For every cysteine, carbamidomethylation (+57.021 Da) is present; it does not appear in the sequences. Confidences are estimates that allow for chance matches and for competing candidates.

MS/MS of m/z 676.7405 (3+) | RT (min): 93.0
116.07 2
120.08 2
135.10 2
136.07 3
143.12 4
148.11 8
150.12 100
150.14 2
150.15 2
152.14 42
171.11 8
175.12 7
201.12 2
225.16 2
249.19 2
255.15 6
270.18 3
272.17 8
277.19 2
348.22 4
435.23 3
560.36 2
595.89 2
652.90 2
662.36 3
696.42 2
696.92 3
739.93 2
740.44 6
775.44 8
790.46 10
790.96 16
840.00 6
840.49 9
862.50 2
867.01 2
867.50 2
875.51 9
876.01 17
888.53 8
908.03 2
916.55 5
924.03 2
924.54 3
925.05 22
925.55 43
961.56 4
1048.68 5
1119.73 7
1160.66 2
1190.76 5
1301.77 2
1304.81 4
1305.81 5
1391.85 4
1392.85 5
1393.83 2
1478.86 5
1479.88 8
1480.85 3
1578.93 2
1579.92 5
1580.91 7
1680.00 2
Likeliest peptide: (me2+4)-FVAVTSSNAAK(me2+4)ILNLYPR
Conf.: probable
Formula: C94H146[2H]8N24O25
Precursor mass error: -1.1 ppm
Matched intensity: 63%
Backbone bonds with an ion: 16 of 17
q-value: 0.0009
Measured neutral mass: 2027.200 Da
Ions assigned:
116.07 2 ?
120.08 2 immonium F
135.10 2 ?
136.07 3 immonium Y
143.12 4 ?
148.11 8 ?
150.12 100 ?
150.14 2 ?
150.15 2 ?
152.14 42 a1+
171.11 8 ?
175.12 7 y1+
201.12 2 ?
225.16 2 ?
249.19 2 ?
255.15 6 y2-NH3+
270.18 3 internal VAV
272.17 8 y2+
277.19 2 ?
348.22 4 ?
435.23 3 y3+
560.36 2 y9++
595.89 2 y10++
652.90 2 y11++
662.36 3 y5+
696.42 2 y12++
696.92 3 y12++ isotope
739.93 2 y13++
740.44 6 ?
775.44 8 y6+
790.46 10 y14++
790.96 16 y14++ isotope
840.00 6 y15++
840.49 9 y15++ isotope
862.50 2 ?
867.01 2 y16-NH3++
867.50 2 y16-NH3++ isotope
875.51 9 y16++
876.01 17 y16++ isotope
888.53 8 y7+
908.03 2 ?
916.55 5 y17-NH3++
924.03 2 ?
924.54 3 ?
925.05 22 y17++
925.55 43 y17++ isotope
961.56 4 ?
1048.68 5 y8+
1119.73 7 y9+
1160.66 2 ?
1190.76 5 y10+
1301.77 2 ?
1304.81 4 y11+
1305.81 5 y11+ isotope
1391.85 4 y12+
1392.85 5 y12+ isotope
1393.83 2 ?
1478.86 5 y13+
1479.88 8 ?
1480.85 3 ?
1578.93 2 ?
1579.92 5 y14+
1580.91 7 y14+ isotope
1680.00 2 ?

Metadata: The analysed material came from Mus musculus. The study asks which neuronal proteins are proteolytically processed during glutamate-induced excitotoxicity, using N-terminomics (TAILS) on cultured mouse cortical neurons. Untreated neurons and neurons treated with 100 µM glutamate, with or without 20 µM calpeptin, for 30 or 240 min were differentially dimethyl-labelled and combined 1:1, in three biological replicates. These runs appear to be fractions of a calpeptin plus glutamate, 240 min, replicate 3 mix. Proteins were cut into peptides with trypsin. Precursors were fragmented using HCD; instrument: LTQ Orbitrap.